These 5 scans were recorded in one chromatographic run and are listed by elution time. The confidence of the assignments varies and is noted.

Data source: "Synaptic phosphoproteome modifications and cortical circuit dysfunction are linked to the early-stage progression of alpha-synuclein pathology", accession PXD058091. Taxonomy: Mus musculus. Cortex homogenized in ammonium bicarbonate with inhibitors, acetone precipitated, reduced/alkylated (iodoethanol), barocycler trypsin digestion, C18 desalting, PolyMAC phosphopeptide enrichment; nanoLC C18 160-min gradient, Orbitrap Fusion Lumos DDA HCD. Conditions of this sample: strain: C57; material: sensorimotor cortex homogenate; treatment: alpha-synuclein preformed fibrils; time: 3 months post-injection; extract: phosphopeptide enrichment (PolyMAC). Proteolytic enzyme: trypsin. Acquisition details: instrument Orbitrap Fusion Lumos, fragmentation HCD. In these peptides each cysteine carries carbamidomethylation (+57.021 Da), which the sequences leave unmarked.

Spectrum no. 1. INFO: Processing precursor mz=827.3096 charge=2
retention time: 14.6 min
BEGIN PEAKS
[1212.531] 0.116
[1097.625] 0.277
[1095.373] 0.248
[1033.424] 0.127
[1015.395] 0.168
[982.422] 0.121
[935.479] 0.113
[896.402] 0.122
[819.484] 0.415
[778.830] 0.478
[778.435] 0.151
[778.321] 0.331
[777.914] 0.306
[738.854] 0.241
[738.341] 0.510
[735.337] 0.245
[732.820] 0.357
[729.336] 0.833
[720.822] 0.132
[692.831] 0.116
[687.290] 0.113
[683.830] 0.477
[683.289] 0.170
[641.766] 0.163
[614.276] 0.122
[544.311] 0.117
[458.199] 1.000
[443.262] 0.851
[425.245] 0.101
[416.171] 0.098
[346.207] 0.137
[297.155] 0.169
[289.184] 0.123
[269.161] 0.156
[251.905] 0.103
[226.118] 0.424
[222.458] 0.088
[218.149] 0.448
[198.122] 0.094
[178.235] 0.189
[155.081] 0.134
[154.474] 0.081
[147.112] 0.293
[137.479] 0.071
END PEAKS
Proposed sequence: LCS[Phospho]RDS[Phospho]ACTPGAAK
Confidence: moderate, 70%
Alternatives: LCS[Phospho]RDSACT[Phospho]PGAAK (very low, 25%)
The peaks do not settle the modification site.
Observed mass: 1652.605 Da
Fragment annotation, assuming the first: 147.112 y1 | 218.149 y2 | 226.118 internal-PGA | 289.184 y3 | 297.155 internal-PGAA | 346.207 y4 | 443.262 y5 | 544.311 y6 | 614.276 b5-H3PO4 | 641.766 y12-H3PO4 2+ | 778.321 precursor-H3PO4 2+ | 778.830 precursor-H3PO4 2+ M+1

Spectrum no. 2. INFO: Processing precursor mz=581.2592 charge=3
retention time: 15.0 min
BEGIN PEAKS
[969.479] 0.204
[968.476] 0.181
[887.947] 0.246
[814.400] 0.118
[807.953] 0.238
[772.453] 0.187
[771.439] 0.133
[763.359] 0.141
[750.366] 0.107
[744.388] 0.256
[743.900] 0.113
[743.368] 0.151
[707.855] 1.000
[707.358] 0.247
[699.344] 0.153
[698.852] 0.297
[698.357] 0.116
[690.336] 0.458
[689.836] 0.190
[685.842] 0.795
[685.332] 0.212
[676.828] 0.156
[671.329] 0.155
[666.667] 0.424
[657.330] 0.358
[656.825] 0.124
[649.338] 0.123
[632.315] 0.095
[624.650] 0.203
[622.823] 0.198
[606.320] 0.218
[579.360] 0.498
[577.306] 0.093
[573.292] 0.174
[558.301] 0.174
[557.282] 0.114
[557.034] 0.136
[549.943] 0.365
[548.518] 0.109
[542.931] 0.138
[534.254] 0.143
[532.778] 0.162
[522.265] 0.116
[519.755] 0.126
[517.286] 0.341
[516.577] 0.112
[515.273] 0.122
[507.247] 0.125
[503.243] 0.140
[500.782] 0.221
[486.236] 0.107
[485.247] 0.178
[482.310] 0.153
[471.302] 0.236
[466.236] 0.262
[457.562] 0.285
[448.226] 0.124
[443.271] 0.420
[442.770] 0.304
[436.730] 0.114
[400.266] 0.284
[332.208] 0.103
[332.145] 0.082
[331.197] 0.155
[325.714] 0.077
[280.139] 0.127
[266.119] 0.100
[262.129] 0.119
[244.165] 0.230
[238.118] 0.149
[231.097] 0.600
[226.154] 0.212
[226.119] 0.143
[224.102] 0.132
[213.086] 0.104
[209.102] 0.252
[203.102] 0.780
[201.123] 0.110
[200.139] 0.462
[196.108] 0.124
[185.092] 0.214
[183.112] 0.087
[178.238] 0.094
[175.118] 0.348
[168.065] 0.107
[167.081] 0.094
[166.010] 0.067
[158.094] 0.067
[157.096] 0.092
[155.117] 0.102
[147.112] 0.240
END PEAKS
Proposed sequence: TETS[Phospho]EDDLGDKAPKR
Confidence: very high, 99%
Mods: phosphorylation on S4
Chemical formula: C67H113N20O32P
Observed mass: 1740.756 Da
Fragment annotation: 158.094 y1-NH3 | 175.118 y1 | 203.102 a2 | 213.086 b2-H2O | 231.097 b2 | 332.145 b3 | 400.266 y3 | 442.770 y8 2+ | 471.302 y4 | 656.825 y12-H3PO4 2+ | 707.358 y13-H3PO4 2+ | 771.439 y7

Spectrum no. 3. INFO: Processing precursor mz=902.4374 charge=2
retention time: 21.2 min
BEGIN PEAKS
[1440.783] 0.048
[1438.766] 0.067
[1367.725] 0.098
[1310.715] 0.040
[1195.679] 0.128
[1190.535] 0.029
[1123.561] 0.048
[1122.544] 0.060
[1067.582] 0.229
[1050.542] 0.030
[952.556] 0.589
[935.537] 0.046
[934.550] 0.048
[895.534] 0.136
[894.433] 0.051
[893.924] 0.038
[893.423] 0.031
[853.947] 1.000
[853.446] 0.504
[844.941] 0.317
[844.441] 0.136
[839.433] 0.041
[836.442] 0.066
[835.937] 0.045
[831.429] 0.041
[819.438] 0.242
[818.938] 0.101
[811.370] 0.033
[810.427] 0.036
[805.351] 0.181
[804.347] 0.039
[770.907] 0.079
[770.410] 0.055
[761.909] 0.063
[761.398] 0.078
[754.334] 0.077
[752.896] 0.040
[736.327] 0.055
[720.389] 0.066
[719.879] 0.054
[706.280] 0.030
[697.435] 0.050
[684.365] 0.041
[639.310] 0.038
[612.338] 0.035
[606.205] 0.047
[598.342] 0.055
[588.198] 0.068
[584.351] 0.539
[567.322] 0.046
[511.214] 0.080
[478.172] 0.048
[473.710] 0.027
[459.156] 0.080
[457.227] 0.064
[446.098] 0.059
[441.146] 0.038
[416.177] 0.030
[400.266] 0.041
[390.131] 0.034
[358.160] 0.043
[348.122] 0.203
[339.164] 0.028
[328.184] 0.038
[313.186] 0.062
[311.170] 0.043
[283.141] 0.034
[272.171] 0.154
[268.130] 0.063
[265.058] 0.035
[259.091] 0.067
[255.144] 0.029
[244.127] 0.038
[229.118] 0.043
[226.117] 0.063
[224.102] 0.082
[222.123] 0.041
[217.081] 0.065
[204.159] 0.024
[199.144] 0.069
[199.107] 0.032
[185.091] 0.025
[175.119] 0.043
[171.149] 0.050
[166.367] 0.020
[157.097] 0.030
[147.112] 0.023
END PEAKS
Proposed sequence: S[Phospho]PTAGDKDGPTLPSKPR
Confidence: very high, 98%
Mods: phosphorylation on S1
Chemical formula: C73H123N22O29P
Observed mass: 1802.860 Da
Fragment annotation: 157.097 internal-PS-CO | 175.119 y1 | 185.091 internal-PS | 199.107 internal-PT | 244.127 internal-DK | 255.144 y2-NH3 | 265.058 b2 | 268.130 b3-H3PO4 | 272.171 y2 | 313.186 internal-PSK | 339.164 b4-H3PO4 | 400.266 y3 | 416.177 internal-GDKD | 511.214 b6-H3PO4 | 567.322 y5-NH3 | 584.351 y5 | 598.342 y11 2+ | 639.310 b7-H3PO4 | 684.365 y13 2+ | 697.435 y6 | 719.879 y14 2+ | 754.334 b8-H3PO4 | 761.398 y15-H2O 2+ | 770.410 y15 2+ | 770.907 y15 2+ M+1 | 810.427 y16-NH3 2+ | 818.938 y16 2+ | 853.446 precursor-H3PO4 2+ | 853.947 precursor-H3PO4 2+ M+1 | 893.423 precursor-H2O 2+ | 893.924 precursor-NH3 2+ | 894.433 precursor-NH3 2+ M+1 | 895.534 y8 | 934.550 y9-H2O | 935.537 y9-NH3 | 952.556 y9 | 1067.582 y10 | 1122.544 b12-H3PO4 | 1195.679 y11 | 1310.715 y12 | 1367.725 y13 | 1438.766 y14

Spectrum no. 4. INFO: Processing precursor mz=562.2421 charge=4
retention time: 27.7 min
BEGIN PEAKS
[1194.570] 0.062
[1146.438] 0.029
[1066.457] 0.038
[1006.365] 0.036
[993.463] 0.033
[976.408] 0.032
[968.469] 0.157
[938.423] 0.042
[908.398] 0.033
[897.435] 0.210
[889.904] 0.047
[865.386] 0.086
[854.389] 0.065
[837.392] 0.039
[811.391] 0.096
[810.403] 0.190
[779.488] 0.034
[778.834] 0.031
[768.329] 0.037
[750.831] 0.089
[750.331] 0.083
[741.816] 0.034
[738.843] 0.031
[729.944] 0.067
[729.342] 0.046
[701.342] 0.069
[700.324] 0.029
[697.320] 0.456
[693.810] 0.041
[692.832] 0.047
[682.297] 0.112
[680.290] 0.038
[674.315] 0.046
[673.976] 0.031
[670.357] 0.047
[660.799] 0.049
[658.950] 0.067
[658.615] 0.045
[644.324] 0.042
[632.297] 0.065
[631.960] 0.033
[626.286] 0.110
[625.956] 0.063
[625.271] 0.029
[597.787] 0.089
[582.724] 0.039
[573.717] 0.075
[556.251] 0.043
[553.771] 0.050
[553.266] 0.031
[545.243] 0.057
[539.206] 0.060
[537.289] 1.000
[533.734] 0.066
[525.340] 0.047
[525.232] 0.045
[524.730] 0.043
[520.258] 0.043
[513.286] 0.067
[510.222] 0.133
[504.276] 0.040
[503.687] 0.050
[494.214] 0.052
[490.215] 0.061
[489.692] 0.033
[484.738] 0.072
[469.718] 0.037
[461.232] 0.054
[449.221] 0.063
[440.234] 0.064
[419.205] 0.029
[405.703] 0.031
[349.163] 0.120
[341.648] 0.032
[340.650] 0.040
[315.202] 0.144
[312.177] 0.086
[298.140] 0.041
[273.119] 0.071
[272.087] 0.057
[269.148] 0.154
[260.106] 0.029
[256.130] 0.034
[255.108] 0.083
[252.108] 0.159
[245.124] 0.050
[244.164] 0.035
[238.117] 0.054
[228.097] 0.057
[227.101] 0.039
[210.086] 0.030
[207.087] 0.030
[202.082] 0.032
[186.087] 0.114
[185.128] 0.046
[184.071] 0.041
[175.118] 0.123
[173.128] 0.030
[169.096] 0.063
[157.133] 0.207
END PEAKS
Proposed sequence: AGGSPASYHGS[Phospho]PEASLCPQHR
Confidence: very high, 99%
Mods: phosphorylation on S11
Chemical formula: C90H137N30O34PS
Observed mass: 2244.939 Da
Fragment annotation: 169.096 internal-PA | 175.118 y1 | 184.071 internal-GGS-H2O | 186.087 b3 | 202.082 internal-GGS | 227.101 internal-PE | 238.117 internal-SPA-H2O | 245.124 a4 | 255.108 b4-H2O | 256.130 internal-SPA | 269.148 y4 2+ | 273.119 b4 | 298.140 internal-PEA | 312.177 y2 | 340.650 y5-NH3 2+ | 349.163 y5 2+ | 405.703 y6 2+ | 440.234 y3 | 449.221 y7 2+ | 484.738 y8 2+ | 520.258 y4-NH3 | 537.289 y4 | 556.251 internal-PASYH | 597.787 y10 2+ | 632.297 y11-H3PO4 2+ | 658.615 y17 3+ | 658.950 y17 3+ M+1 | 680.290 y5-NH3 | 697.320 y5 | 729.342 y13-H3PO4 2+ | 810.403 y6 | 854.389 y15-H3PO4 2+ | 889.904 y16-H3PO4 2+ | 897.435 y7 | 938.423 y17-H3PO4 2+ | 968.469 y8 | 1194.570 y10

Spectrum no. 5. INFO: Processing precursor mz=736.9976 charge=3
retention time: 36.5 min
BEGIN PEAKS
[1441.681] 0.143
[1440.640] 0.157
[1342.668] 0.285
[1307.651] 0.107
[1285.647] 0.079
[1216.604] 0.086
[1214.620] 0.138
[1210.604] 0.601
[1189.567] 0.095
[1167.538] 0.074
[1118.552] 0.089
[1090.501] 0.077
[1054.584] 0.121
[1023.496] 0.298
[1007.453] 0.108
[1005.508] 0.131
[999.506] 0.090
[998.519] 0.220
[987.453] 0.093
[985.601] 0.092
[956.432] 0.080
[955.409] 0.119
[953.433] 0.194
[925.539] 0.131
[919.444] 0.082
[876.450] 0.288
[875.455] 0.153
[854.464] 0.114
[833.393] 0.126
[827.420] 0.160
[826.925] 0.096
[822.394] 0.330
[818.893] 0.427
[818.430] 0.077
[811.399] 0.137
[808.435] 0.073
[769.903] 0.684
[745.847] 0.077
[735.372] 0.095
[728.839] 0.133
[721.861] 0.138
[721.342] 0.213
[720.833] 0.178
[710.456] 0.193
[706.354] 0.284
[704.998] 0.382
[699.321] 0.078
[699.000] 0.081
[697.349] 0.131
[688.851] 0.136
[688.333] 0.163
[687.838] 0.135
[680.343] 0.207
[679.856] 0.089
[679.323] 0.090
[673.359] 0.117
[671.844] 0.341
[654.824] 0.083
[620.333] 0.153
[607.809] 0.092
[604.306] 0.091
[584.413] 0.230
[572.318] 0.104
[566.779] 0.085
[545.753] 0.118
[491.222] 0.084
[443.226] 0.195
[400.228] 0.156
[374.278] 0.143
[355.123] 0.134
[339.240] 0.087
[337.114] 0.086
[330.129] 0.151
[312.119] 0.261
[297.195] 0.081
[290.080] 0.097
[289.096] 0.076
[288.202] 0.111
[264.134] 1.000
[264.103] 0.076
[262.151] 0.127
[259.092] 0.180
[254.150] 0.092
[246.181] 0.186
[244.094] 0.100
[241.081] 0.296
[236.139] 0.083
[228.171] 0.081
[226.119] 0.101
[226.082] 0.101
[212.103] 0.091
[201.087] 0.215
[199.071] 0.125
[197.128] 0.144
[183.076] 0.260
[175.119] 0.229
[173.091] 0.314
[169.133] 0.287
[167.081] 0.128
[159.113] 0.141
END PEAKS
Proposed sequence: EAEENPVGACESQGS[Phospho]PLKVK
Confidence: very high, 99%
Mods: phosphorylation on S15
Chemical formula: C88H146N25O37PS
Observed mass: 2207.971 Da
Fragment annotation: 173.091 a2 | 183.076 b2-H2O | 201.087 b2 | 228.171 y2-H2O | 246.181 y2 | 254.150 internal-PVG | 289.096 internal-GAC | 312.119 b3-H2O | 330.129 b3 | 339.240 internal-PLK | 374.278 y3 | 584.413 y5 | 607.809 y11-H3PO4 2+ | 671.844 y13-H3PO4 2+ | 710.456 y7-H3PO4 | 720.833 y13 2+ | 769.903 y15-H3PO4 2+ | 808.435 y7 | 818.893 y15 2+ | 826.925 y16-H3PO4 2+ | 827.420 y16-H3PO4 2+ M+1 | 925.539 y9-H3PO4 | 1005.508 y9-H2O | 1054.584 y10-H3PO4 | 1214.620 y11-H3PO4 | 1285.647 y12-H3PO4 | 1342.668 y13-H3PO4 | 1440.640 y13